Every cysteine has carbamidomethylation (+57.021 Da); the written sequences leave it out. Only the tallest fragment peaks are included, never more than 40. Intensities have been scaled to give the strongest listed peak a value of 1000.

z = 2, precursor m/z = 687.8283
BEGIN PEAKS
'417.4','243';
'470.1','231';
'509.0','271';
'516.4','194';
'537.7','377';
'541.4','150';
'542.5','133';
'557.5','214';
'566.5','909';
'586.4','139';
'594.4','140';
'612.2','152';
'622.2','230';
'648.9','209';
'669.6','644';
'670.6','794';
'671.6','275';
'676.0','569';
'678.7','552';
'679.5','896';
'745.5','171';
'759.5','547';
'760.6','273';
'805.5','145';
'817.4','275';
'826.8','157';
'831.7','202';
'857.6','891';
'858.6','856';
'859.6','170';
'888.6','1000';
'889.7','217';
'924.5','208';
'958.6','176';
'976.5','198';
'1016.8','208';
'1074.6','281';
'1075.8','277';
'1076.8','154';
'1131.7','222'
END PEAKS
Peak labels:
417.4,y3
509.0,y8^2
516.4,y4
566.5,y9^2
678.7,parent-H2O^2
759.5,y6
760.6,y6 M+1
888.6,y7
889.7,y7 M+1
958.6,b8
1016.8,y8
1131.7,y9
Proposed peptide: NEDKENEVIER [0.99]
Calculated monoisotopic mass: 1373.6423 Da; Matched intensity: 34%; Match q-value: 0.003; Protein match: Pyruvate dehydrogenase E1 component subunit alpha (pdhA, P60089); Residues: 312-322; Measured neutral mass: 1373.642 Da; Cleavage: one end was not made by the enzyme; Order not shown by the fragments: N1-E2, N6-E7, I9-R11

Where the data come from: The origin of the sample is Staphylococcus aureus subsp. aureus str. Newman. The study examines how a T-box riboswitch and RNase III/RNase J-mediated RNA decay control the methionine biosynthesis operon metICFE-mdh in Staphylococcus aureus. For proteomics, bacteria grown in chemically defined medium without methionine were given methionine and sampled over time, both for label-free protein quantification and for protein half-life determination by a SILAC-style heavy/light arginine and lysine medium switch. Sample conditions: strain: Newman; material: cells; medium: chemically defined medium without methionine; treatment: methionine addition after methionine deprivation; dose: 10 mM methionine. Protein digestion was performed with trypsin. Fragment tolerance: 0.5 m/z.